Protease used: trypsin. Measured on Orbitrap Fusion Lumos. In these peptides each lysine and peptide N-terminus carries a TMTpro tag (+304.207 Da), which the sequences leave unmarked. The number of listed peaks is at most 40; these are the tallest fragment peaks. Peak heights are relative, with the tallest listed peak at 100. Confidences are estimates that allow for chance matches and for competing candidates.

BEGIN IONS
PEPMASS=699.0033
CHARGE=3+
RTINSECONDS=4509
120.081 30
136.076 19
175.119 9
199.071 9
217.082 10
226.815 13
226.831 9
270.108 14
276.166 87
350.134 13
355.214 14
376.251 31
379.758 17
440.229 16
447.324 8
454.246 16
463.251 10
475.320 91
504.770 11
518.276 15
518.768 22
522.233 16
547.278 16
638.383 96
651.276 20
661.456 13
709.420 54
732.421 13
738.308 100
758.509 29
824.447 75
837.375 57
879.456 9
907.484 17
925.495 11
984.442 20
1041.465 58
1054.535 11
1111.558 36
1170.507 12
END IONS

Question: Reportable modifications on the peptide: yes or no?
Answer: No, none.

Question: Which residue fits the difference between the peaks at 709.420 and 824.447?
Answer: The difference is 115.027, which corresponds to aspartate (D), residue mass 115.027.

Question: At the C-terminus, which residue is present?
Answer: R (arginine).

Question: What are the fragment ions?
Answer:
175.12: y1
276.17: y2
522.23: y4
651.28: y5
738.31: y6
837.38: y7
984.44: y8
1041.47: y9
1170.51: y10
376.25: b1
475.32: b2
638.38: b3
709.42: b4
824.45: b5
925.50: b6
1054.54: b7
1111.56: b8
907.48: b6-H2O
447.32: a2
199.07: int. DT-H2O
217.08: int. DT
350.13: int. YAD
120.08: imm. F
136.08: imm. Y

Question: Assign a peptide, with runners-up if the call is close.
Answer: AVYADTEGFVSEMDTR (almost certain)
Likely also present: GEIAGM[Oxidation]VGMVAPPLK (3+, m/z 698.74): y3 661.46, b5 732.42, y4 758.51, b6 879.46